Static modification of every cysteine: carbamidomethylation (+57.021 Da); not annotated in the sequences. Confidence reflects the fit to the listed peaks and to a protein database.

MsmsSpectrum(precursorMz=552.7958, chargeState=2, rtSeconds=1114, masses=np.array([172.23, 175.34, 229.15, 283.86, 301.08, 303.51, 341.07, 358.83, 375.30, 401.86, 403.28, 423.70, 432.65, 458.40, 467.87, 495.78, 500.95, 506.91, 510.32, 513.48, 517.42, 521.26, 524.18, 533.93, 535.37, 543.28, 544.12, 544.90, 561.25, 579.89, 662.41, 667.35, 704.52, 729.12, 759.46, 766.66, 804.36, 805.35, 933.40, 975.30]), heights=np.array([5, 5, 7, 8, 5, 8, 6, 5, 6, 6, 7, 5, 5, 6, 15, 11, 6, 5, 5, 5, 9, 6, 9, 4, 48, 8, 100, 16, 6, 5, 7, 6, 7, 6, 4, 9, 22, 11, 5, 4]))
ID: NGETWTIKR
Posterior probability: 99%
Modifications: none; Formula: C48H77N15O15; Intensity explained: 39%; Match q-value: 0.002; Measured neutral mass: 1103.577 Da
Annotated peaks: 172.23 b2 | 301.08 b3 | 495.78 y8 2+ | 517.42 y4 | 544.12 p-H2O 2+ | 804.36 y6 | 805.35 y6 13C | 933.40 y7

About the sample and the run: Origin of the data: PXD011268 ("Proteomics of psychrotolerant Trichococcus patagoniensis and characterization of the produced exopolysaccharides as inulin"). In terms of species, the sample is from Trichococcus patagoniensis. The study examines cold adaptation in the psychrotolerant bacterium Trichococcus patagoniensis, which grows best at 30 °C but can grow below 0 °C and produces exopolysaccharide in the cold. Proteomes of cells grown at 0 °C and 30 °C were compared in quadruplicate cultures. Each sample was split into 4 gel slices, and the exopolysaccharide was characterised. Sample conditions: strain: DSM 18806T; material: cells; treatment: growth at 0 °C; extract: French press lysate, in-gel tryptic digest; fraction: gel slice d. Digested with trypsin. The mass spectrometer used was LTQ Orbitrap, with CID as the fragmentation method. Fragment tolerance: 0.5 m/z.